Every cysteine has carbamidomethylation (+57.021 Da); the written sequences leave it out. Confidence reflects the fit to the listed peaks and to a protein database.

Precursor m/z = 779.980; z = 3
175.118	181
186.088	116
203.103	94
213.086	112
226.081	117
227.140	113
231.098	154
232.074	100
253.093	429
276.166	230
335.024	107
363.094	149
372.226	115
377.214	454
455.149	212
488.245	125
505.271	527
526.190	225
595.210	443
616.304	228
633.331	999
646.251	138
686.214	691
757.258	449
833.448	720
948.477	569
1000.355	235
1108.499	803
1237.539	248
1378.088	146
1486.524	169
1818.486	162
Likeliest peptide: HDSDACANETECDSIQQTTR, 99%
Chemical formula: C88H140N30O41S2
Intensity explained: 84%
Cleavages seen: 15 of 19
Source protein: Nesprin-2 (SYNE2, Q8WXH0)
Residues: 6092-6111
Organism: Homo sapiens
Stretches of unproven order: H1-D2, S3-D4, N8-E9, S14-I15
Matched peaks:
175.118	181 y1
186.088	116 int(AN)
203.103	94 int(TT)
213.086	112 int(ET-H2O)
226.081	117 ?
227.140	113 ?
231.098	154 int(ET)
232.074	100 int(AC)
253.093	429 b2
276.166	230 y2
335.024	107 ?
363.094	149 int(CDS)
372.226	115 ?
377.214	454 y3
455.149	212 b4
488.245	125 y4-NH3
505.271	527 y4
526.190	225 b5
595.210	443 ?
616.304	228 y5-NH3
633.331	999 y5
646.251	138 ?
686.214	691 b6
757.258	449 b7
833.448	720 y7
948.477	569 y8
1000.355	235 b9
1108.499	803 y9
1237.539	248 y10
1378.088	146 ?
1486.524	169 ?
1818.486	162 ?

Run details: The sample was obtained from Homo sapiens. Sample details: material: colon mucosa biopsy (sigmoid); clinical group: ulcerative colitis (non-inflamed tissue); method: nanoLC C18, Q Exactive Plus, positive DDA, label-free. The technique used to fragment the peptides was HCD.